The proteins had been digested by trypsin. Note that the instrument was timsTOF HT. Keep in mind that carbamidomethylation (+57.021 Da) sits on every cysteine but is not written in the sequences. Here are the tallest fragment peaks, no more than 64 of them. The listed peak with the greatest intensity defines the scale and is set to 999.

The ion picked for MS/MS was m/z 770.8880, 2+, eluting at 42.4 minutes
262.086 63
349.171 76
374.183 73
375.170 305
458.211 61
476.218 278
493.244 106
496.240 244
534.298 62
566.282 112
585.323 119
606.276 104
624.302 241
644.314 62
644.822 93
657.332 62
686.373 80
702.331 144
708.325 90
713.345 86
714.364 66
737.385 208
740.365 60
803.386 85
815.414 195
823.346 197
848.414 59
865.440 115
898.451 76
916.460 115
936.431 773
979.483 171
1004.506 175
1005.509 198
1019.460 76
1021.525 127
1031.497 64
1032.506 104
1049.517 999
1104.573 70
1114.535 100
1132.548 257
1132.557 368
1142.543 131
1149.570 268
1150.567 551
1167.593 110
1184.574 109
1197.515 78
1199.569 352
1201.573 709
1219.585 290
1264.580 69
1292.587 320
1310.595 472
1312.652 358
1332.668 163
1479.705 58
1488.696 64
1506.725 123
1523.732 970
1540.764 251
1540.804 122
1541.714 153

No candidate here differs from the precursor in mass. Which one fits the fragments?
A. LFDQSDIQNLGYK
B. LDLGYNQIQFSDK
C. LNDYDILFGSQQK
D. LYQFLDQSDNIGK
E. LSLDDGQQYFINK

Candidate B: LDLGYNQIQFSDK.

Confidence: 99%
Ion assignments: 349.171 [y3], 496.240 [y4], 624.302 [y5], 737.385 [y6], 865.440 [y7], 979.483 [y8], 1142.543 [y9], 1199.569 [y10], 1312.652 [y11], 848.414 [y7-NH3], 1540.764 [precursor]